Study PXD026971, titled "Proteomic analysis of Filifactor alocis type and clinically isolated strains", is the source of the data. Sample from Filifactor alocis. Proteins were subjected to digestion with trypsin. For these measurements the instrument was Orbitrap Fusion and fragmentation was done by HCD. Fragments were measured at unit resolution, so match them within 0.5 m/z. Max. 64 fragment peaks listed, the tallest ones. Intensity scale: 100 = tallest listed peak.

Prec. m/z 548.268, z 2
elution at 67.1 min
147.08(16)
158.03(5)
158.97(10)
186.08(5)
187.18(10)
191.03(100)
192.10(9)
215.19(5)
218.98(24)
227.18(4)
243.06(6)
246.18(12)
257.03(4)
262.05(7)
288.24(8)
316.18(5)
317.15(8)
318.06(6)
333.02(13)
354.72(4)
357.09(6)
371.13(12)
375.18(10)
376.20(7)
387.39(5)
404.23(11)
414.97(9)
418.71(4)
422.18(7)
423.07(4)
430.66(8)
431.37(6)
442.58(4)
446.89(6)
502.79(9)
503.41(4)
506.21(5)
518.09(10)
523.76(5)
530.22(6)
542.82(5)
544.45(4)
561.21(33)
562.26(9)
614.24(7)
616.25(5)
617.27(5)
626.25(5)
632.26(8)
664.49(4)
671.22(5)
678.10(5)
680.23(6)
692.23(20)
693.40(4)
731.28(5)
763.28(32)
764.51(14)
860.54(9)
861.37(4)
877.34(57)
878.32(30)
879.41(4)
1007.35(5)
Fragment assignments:
147.08: y1 +K
246.18: y2 +V
375.18: y3 +E
561.21: y4 +W
692.23: y5 +M
763.28: y6 +A
877.34: y7 +N
218.98: b2 +AF
333.02: b3 +N
404.23: b4 +A
357.09: y3-18
1007.35: y8-17
316.18: b3-17
518.09: b5-17
191.03: a2
158.97: imm(W)
562.26: y4 13C
693.40: y5 13C
878.32: y7 13C
Proposed sequence: AFNAMWEVK - 99%
Mods: none
Chemical formula: C51H74N12O13S
Calculated monoisotopic mass: 1094.5219 Da
Bonds covered: 7 of 8
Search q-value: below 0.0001
Source protein: Glutamate dehydrogenase (gluD, D6GU59)
Residues: 386-394
Organism: Filifactor alocis
Precursor neutral mass: 1094.521 Da